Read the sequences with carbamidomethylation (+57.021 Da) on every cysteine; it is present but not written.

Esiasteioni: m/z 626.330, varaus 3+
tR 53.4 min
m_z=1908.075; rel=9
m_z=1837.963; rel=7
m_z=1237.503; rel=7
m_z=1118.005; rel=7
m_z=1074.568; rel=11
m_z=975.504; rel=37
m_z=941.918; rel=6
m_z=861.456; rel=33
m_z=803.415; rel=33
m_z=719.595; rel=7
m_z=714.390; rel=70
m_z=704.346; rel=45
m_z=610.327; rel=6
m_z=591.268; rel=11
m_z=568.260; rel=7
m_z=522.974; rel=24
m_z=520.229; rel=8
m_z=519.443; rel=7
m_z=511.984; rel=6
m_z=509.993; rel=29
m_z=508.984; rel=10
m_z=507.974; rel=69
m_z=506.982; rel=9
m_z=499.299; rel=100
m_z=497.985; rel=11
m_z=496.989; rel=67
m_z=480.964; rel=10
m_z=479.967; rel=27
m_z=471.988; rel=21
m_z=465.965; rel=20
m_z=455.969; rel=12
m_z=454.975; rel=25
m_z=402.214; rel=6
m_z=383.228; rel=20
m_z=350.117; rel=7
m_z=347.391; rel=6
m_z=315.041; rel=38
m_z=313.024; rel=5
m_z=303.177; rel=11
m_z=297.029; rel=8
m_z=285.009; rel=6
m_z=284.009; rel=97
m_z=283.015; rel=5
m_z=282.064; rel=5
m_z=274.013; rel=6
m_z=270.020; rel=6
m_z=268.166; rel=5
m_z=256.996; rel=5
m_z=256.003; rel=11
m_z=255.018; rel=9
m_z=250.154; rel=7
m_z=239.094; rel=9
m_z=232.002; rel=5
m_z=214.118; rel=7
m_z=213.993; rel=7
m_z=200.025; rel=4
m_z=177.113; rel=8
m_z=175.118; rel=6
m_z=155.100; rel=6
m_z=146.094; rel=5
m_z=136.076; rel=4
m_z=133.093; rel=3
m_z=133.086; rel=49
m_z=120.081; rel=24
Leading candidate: MM[Oxidation]AVAALVVNFSQPVAGR
Conf.: 75%
Alternative assignments: M[Oxidation]MAVAALVVNFSQPVAGR, 25%
Same sequence; the site is what is uncertain.
Protein match: Neurolysin, mitochondrial (NLN, Q9BYT8)
Species: Homo sapiens
Observed mass: 1875.968 Da
Peaks accounted for for the leading candidate: 499.30 is y5 | 714.39 is y7 | 704.35 is b7 | 975.50 is y9 | 861.46 is y8 | 803.42 is b8 | 120.08 is imm. F | 591.27 is b6 | 303.18 is y3 | 1074.57 is y10 | 520.23 is b5 | 350.12 is b3 | 250.15 is y5^2 | 175.12 is y1 | 610.33 is y6-NH3 | 268.17 is internal-PVA

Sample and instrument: Species: Homo sapiens. Proteolysis was carried out with trypsin. Fragment ions were generated by HCD.